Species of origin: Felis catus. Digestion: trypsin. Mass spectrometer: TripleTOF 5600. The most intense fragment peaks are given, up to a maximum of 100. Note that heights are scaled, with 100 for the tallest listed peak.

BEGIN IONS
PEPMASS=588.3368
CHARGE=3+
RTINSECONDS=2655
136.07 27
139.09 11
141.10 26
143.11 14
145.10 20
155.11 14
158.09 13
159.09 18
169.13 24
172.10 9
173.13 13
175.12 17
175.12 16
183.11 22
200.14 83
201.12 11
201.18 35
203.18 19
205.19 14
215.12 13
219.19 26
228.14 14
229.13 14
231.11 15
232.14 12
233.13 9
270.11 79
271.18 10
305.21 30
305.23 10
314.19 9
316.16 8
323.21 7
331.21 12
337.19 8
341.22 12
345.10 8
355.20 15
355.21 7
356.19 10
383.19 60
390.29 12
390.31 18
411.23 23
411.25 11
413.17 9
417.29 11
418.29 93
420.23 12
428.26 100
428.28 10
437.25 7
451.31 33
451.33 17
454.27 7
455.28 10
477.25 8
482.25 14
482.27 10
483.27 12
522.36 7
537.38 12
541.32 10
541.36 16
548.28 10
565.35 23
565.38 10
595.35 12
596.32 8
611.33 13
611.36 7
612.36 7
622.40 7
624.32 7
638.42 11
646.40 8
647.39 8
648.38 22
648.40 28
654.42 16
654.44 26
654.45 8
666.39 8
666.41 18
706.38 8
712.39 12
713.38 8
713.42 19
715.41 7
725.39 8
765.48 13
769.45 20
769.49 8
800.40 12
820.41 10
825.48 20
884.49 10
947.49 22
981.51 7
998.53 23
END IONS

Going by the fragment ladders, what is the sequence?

Precursor record: m/z 588.3368 | charge 3+ | neutral mass 1761.989 Da.

The y series is read from the C-terminus and starts from water plus a proton (19.018):
y1 175.12: +156.10 = R
y2 232.14: +57.02 = G
y3 331.21: +99.07 = V
y4 428.26: +97.05 = P
y5 541.36: +113.10 = L/I
y6 654.44: +113.08 = L/I
y7 769.45: +115.01 = D
y9 998.53: +229.08 = a gap that could be D + N
From: last y ion; to: whole peptide (MH+); difference: 764.47 = a stretch of undetermined residues

b series, N-terminal end first, starting from the mass of a proton (1.007):
b1 418.29: +417.28 = L/I with the terminal +304.21
b2 565.35: +147.06 = F
b3 666.41: +101.06 = T
b4 765.48: +99.07 = V

What the steps support is [iTRAQ8plex]-LFTV[229.08]DLLPVGR; they leave the rest open. L = Leu or Ile.

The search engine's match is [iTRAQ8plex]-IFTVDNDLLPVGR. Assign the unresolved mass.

229.08 = DN (calculated 229.070)
The whole peptide comes to 1761.993 Da, against 1761.989 measured.

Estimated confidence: 99%
Peak assignments:
  428.26 y4
  418.29 b1
  648.40 b3-H2O
  654.44 y6
  411.23 y4-NH3
  565.35 b2
  998.53 y9
  769.45 y7
  666.41 b3
  390.31 a1
  175.12 y1
  541.36 y5
  215.12 y2-NH3
  765.48 b4
  537.38 a2
  232.14 y2
  331.21 y3
  638.42 a3
  271.18 y5^2
  345.10 DND internal
  981.51 y9-NH3